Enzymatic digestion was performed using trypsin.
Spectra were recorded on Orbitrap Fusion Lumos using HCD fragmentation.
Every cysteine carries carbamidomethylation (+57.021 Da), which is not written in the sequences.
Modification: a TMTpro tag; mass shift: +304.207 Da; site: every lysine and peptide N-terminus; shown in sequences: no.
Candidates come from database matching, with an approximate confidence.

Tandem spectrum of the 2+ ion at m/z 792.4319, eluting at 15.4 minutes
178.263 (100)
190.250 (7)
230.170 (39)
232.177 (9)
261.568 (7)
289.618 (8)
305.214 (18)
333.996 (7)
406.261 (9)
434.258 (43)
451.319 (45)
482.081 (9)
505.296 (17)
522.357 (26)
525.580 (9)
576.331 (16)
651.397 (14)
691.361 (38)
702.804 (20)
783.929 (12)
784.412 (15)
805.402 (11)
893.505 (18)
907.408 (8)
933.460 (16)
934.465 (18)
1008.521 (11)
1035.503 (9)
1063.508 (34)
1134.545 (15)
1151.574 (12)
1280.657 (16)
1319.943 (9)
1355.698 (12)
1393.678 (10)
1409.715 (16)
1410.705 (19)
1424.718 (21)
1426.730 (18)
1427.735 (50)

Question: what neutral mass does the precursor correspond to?
Using (m/z − 1.00728) × 2, the mass is 1582.849 Da.

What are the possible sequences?
EAADNQEAK
Estimated probability: 0.99
Other contenders: none close

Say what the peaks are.
intact tag 305.21
a1 406.26
b1 434.26
y1 451.32
b2 505.30
y2 522.36
b3 576.33
y3 651.40
b4 691.36
precursor-NH3^2+ 783.93
b5 805.40
y5 893.51
b6 933.46
b6 isotope 934.47
y6 1008.52